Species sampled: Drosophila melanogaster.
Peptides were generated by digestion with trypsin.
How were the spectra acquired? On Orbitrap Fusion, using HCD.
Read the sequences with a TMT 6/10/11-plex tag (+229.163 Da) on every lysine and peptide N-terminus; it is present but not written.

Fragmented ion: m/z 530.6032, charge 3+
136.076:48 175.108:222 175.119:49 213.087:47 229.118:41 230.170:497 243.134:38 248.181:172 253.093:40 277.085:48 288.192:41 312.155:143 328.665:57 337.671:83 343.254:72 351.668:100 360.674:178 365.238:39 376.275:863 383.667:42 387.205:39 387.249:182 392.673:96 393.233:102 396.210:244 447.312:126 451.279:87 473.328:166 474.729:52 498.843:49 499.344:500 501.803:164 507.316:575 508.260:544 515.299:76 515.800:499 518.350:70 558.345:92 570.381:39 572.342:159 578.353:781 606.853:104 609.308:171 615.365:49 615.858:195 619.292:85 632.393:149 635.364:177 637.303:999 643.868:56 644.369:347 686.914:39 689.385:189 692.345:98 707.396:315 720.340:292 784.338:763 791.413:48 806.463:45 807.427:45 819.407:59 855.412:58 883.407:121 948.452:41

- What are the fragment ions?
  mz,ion
376.275,y1
507.316,y2
578.353,y3
707.396,y4
806.463,y5
393.233,b1
508.260,b2
637.303,b3
784.338,b4
883.407,b5
689.385,y4-H2O
619.292,b3-H2O
720.340,b4-CH4SO
819.407,b5-CH4SO
948.452,b6-CH4SO
365.238,a1
609.308,a3
855.412,a5
229.118,internal VE
277.085,internal EM[+15.9949]
136.076,imm(Y)
230.170,whole tag

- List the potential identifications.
  YDEM[+15.9949]VEAMK
Conf.: very strong, 99%

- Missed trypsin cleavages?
  Missed cleavages: none.

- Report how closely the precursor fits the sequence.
  Error in ppm: -0.3 (calculated m/z 530.6034).